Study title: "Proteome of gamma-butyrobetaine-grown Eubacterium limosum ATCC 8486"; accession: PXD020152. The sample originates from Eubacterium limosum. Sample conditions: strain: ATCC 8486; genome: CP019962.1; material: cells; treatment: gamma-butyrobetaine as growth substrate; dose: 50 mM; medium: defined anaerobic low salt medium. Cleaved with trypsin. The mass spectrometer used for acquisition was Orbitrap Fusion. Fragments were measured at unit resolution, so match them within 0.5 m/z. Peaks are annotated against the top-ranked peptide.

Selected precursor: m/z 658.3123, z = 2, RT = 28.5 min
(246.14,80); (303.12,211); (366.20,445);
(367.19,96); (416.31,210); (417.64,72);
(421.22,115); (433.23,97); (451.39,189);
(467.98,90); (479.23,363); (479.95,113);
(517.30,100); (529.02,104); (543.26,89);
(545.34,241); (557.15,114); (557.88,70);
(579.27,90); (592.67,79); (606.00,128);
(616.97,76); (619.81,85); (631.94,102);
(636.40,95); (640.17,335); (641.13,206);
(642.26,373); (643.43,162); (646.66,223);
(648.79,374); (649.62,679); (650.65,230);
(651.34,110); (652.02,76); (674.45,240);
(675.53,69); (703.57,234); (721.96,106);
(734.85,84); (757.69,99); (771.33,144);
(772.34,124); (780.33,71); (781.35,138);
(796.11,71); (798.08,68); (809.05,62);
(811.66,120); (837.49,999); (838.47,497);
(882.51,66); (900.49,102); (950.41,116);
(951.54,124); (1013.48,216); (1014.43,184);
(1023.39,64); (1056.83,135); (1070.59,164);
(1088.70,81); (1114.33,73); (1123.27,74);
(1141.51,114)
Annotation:
y2 246.14
y3 303.12
y4 416.31
y5 545.34
y6 674.45
y7 837.49
y8 950.41
b3 366.20
b4 479.23
b5 642.26
b6 771.33
b7 900.49
b8 1013.48
b9 1070.59
b10 1141.51
b7-H2O 882.51
precursor-H2O^2 649.62
b3 iso1 367.19
b5 iso1 643.43
y6 iso1 675.53
y7 iso1 838.47
Top candidate: SDYIYEEIGAR
Confidence: 0.99
Mods: none; Formula: C58H86N14O21; Calculated monoisotopic mass: 1314.6092 Da; Intensity explained: 51%; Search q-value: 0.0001